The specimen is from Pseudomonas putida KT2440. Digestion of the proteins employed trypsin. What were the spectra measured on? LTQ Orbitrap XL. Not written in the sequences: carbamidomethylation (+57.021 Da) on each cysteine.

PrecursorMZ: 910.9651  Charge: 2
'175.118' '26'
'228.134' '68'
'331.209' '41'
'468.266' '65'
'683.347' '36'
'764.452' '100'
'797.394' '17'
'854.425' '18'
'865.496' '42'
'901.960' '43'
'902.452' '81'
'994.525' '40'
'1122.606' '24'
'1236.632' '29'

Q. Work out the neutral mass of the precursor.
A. That works out to 1819.916 Da: (m/z − 1.00728) × 2.

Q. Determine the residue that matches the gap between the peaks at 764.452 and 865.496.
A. Observed 101.044, residue mass 101.048, matched to threonine (T).

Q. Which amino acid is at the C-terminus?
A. That is arginine (R).

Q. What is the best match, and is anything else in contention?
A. LNIDENQETPAKHGVR
Confidence in the match: 0.99

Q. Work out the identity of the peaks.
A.
  175.118 y(1)
  228.134 b(2)
  331.209 y(3)
  468.266 y(4)
  683.347 y(12)++
  764.452 y(7)
  797.394 y(14)++
  854.425 y(15)++
  865.496 y(8)
  901.960 p-H2O++
  902.452 p-NH3++
  994.525 y(9)
  1122.606 y(10)
  1236.632 y(11)

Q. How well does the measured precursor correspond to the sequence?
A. Theoretical m/z = 910.9661, thus error = -1.1 ppm.

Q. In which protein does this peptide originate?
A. Thioredoxin (trxA, Q88CG6), residues 60 to 75.